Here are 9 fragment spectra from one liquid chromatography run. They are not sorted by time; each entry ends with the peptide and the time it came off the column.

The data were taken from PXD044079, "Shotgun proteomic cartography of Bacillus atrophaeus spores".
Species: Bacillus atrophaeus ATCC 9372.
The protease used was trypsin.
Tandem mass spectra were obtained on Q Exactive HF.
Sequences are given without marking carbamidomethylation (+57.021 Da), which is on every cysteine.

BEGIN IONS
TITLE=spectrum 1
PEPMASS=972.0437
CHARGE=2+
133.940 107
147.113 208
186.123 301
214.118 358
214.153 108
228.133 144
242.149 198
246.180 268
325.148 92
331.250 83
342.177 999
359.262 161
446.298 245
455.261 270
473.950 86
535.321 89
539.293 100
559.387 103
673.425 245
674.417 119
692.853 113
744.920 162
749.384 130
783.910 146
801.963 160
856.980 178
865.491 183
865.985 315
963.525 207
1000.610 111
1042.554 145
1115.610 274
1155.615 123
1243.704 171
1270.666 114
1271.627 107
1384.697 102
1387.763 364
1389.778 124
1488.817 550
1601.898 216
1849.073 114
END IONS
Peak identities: b3 = 342.177, y14 = 1488.817, y13 = 1387.763, b2 = 214.118, y16²⁺ iso1 = 865.985, a2 = 186.123, y10 = 1115.610, b4 = 455.261, y2 = 246.180, y6 = 673.425, y4 = 446.298, y15 = 1601.898, y1 = 147.113, parent-NH3²⁺ = 963.525, int. QI = 242.149, y16²⁺ = 865.491, y16-NH3²⁺ = 856.980, y11 = 1243.704, y14²⁺ = 744.920, y3 = 359.262, b15-H2O²⁺ = 783.910, b10 = 1042.554, int. VQ = 228.133, b11 = 1155.615, b12 = 1270.666, b13²⁺ = 692.853, y9 = 1000.610, int. QI-CO = 214.153, y5 = 559.387, b13 = 1384.697, b3-NH3 = 325.148
Sequence: NVQITGSKDVIDNISLVK
ID confidence: very strong
Eluted at 92.1 min

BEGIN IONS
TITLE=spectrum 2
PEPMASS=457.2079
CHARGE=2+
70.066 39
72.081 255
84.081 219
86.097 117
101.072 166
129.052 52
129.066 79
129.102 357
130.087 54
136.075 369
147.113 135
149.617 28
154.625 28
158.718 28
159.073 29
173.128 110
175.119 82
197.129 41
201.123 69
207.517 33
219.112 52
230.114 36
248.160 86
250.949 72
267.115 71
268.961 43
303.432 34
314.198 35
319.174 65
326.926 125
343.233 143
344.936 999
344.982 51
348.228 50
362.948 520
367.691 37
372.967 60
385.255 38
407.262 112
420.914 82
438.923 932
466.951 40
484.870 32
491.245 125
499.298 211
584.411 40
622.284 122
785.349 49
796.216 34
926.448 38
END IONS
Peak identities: immonium Y = 136.075, y1-H2O = 129.102, immonium K-NH3 = 84.081, a2 = 101.072, y1 = 147.113, y4 = 491.245, y5 = 622.284, y2 = 248.160, b2 = 129.066, y1-NH3 = 130.087, y6 = 785.349
Sequence: GAYMNETK
ID confidence: very strong
Eluted at 21.6 min

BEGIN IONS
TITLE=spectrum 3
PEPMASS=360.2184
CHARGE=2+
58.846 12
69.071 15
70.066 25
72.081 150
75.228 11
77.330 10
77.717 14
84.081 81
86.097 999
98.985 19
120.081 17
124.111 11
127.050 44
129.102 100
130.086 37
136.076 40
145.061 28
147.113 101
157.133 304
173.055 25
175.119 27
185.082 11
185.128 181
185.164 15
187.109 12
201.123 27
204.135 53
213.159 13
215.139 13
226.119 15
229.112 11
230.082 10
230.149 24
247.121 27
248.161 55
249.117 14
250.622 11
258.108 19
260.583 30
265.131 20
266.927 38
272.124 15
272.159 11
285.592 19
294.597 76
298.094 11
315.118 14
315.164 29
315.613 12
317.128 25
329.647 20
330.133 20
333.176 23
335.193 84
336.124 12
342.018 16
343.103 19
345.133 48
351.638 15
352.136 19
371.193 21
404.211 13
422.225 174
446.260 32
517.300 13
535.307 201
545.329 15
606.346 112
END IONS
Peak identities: immonium L/I = 86.097, a2 = 157.133, y5 = 535.307, b2 = 185.128, y4 = 422.225, y6 = 606.346, y1 = 147.113, y1-H2O = 129.102, y3 = 335.193, immonium K-NH3 = 84.081, y2 = 248.161, y1-NH3 = 130.086, int. IS = 201.123, y2-H2O = 230.149, y5-H2O = 517.300, y4-H2O = 404.211, int. AIS = 272.159
Sequence: LAISSTK
ID confidence: very strong
Eluted at 26.9 min

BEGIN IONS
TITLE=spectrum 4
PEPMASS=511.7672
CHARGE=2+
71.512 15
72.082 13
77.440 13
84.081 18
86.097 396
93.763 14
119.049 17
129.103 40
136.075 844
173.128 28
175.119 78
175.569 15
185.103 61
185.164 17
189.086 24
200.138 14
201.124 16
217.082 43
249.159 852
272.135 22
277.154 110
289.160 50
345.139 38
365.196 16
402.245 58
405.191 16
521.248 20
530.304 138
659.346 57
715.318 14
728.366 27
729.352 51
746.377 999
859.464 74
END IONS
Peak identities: y6 = 746.377, a2 = 249.159, immonium Y = 136.075, immonium L/I = 86.097, y4 = 530.304, b2 = 277.154, y1 = 175.119, y7 = 859.464, y3 = 402.245, y5 = 659.346, y6-NH3 = 729.352, y2 = 289.160, int. SE = 217.082, int. SEQ = 345.139, int. IS-CO = 173.128, y6-H2O = 728.366, int. SE-CO = 189.086, y2-NH3 = 272.135, int. IS = 201.124
Sequence: YISEQLNR
ID confidence: very strong
Eluted at 42.0 min

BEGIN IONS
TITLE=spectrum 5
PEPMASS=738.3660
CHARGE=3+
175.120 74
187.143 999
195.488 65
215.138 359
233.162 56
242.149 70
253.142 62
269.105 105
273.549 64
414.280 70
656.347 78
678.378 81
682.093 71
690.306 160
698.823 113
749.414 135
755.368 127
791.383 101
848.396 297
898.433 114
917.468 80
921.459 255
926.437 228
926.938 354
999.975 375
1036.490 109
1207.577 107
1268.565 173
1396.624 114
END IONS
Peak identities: a2 = 187.143, y18²⁺ = 999.975, b2 = 215.138, y17²⁺ iso1 = 926.938, y15²⁺ = 848.396, y8 = 921.459, y17²⁺ = 926.437, y11 = 1268.565, y12-NH3²⁺ = 690.306, y6 = 749.414, y13²⁺ = 755.368, y12 = 1396.624, y12²⁺ = 698.823, y9 = 1036.490, y5 = 678.378, int. IQ = 242.149
Sequence: TLFGVDAIQTMDGDAHTHRK
ID confidence: very strong
Eluted at 73.5 min

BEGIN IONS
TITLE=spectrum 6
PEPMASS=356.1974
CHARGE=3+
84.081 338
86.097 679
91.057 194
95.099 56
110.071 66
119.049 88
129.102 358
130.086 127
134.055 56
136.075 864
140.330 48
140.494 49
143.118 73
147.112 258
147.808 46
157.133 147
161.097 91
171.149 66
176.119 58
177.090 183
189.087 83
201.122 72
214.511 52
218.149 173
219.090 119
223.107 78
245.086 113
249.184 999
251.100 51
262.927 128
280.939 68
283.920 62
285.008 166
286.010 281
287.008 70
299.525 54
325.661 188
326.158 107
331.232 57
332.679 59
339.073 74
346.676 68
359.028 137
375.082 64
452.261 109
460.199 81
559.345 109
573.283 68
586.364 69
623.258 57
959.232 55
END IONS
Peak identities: immonium Y = 136.075, immonium L/I = 86.097, y1-H2O = 129.102, immonium K-NH3 = 84.081, y1 = 147.112, y2 = 218.149, y1-NH3 = 130.086, y5 = 559.345, y8²⁺ = 452.261, int. SEKD = 460.199, a2 = 223.107, y2-NH3 = 201.122, y3 = 331.232, b5 = 623.258, b2 = 251.100
Sequence: YSEKDIIAK
ID confidence: very strong
Eluted at 38.6 min

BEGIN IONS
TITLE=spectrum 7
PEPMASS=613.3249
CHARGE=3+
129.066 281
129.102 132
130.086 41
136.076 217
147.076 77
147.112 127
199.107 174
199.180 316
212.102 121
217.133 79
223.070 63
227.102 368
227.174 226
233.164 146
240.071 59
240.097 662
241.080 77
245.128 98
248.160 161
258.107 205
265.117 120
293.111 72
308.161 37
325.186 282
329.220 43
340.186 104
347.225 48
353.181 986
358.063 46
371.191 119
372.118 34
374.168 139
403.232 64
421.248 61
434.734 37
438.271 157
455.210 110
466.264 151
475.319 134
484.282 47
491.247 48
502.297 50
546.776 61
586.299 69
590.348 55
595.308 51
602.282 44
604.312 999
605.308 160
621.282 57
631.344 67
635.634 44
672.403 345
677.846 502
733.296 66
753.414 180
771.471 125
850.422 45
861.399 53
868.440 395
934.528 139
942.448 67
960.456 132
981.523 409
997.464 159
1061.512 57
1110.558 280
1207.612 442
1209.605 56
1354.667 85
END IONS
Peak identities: y10²⁺ = 604.312, b3-H2O = 353.181, b2-H2O = 240.097, y11²⁺ = 677.846, y10 = 1207.612, y8 = 981.523, y7 = 868.440, int. PE = 227.102, int. LI-CO = 199.180, y9 = 1110.558, int. LI = 227.174, immonium Y = 136.076, b2 = 258.107, y6 = 753.414, int. PE-CO = 199.107, y2 = 248.160, b4-H2O = 466.264, int. FPE = 374.168, y4 = 475.319, y1-H2O = 129.102, y1 = 147.112, b3 = 371.191, int. PEID = 455.210, int. PEI = 340.186, int. FP = 245.128, int. FP-CO = 217.133, b2-NH3 = 241.080, b5 = 631.344, int. PEIDYD = 733.296, y9-H2O²⁺ = 546.776, y5 = 590.348, y10-H2O²⁺ = 595.308, int. QLIF = 502.297, y3 = 347.225, y7-H2O = 850.422, y3-H2O = 329.220, y1-NH3 = 130.086
Sequence: EQLIFPEIDYDKVTK
ID confidence: very strong
Eluted at 101.8 min

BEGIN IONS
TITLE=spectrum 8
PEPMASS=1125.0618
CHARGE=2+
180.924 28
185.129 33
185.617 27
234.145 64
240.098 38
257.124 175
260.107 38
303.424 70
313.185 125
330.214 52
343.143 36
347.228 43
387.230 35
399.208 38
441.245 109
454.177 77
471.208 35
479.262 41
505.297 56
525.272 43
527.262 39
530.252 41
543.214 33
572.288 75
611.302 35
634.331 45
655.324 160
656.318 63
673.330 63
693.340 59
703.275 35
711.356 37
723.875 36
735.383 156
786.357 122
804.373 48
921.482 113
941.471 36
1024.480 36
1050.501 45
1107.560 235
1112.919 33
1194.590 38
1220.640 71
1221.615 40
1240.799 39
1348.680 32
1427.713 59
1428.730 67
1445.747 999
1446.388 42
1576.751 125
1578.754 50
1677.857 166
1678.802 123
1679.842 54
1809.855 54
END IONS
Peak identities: y14 = 1445.747, y11 = 1107.560, int. QQ = 257.124, y16 = 1677.857, b6-H2O = 655.324, y7 = 735.383, b3 = 313.185, b7-H2O = 786.357, y9 = 921.482, b4 = 441.245, b5 = 572.288, y12 = 1220.640, y14-NH3 = 1428.730, y2 = 234.145, b6-NH3 = 656.318, b6 = 673.330, y14-H2O = 1427.713, y5 = 505.297, b7 = 804.373, y6 = 634.331, y3 = 347.228, int. QM = 260.107, y19-NH3²⁺ = 1024.480, b2 = 185.129, y13 = 1348.680
Sequence: AIQQMTMPQLGESVTEGTISK
ID confidence: very strong
Eluted at 103.8 min

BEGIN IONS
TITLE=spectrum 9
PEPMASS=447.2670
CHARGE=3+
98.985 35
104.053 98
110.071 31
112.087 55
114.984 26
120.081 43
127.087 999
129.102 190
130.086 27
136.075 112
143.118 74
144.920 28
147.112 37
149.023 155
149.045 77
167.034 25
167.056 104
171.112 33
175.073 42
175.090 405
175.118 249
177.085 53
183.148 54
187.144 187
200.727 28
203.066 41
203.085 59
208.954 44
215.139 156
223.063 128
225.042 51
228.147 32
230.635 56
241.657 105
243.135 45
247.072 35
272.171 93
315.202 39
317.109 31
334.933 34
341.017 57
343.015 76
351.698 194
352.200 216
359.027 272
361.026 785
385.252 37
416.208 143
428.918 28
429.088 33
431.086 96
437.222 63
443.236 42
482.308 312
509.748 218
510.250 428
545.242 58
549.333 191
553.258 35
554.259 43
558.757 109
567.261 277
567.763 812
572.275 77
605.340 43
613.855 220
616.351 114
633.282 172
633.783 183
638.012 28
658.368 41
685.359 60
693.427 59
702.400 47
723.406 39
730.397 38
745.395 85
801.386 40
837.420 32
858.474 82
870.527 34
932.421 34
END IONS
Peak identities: y4 = 482.308, y1 = 175.118, y10²⁺ = 613.855, y9²⁺ = 549.333, a2 = 215.139, immonium Y = 136.075, y4²⁺ = 241.657, y2 = 272.171, b7 = 858.474, immonium R-NH3 = 112.087, b2 = 243.135, y10-NH3²⁺ = 605.340, b6 = 730.397, y3 = 385.252, y7 = 870.527
Sequence: LEARPYKPLPR
ID confidence: very strong
Eluted at 32.5 min